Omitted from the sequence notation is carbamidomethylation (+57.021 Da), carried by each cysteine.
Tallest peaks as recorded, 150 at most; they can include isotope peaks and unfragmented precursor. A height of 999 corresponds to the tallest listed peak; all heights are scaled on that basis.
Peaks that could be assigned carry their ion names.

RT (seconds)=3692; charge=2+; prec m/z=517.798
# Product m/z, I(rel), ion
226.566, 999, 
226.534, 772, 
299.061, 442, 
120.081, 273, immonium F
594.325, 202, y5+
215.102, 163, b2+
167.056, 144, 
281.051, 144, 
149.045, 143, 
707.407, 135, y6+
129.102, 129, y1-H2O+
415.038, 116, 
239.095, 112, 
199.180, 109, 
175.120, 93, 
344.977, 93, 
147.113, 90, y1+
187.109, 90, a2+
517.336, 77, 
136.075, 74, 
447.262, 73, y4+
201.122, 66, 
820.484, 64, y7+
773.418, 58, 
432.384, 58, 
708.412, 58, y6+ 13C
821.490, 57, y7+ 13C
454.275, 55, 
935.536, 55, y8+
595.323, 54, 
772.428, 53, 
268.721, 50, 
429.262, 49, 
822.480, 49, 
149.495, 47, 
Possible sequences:
- VDILFSNVK (99%)
Mods: none
Molecular formula: C48H79N11O14
Monoisotopic mass: 1033.5808 Da
Share of listed intensity explained: 26%

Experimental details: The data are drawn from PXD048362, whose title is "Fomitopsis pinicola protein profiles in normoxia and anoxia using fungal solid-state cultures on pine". Sample organism: Fomitopsis pinicola. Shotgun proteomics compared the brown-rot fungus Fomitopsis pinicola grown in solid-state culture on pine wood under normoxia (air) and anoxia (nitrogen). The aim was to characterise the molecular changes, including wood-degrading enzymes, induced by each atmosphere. Cleaved with trypsin. Instrument for these spectra: Orbitrap Exploris 480.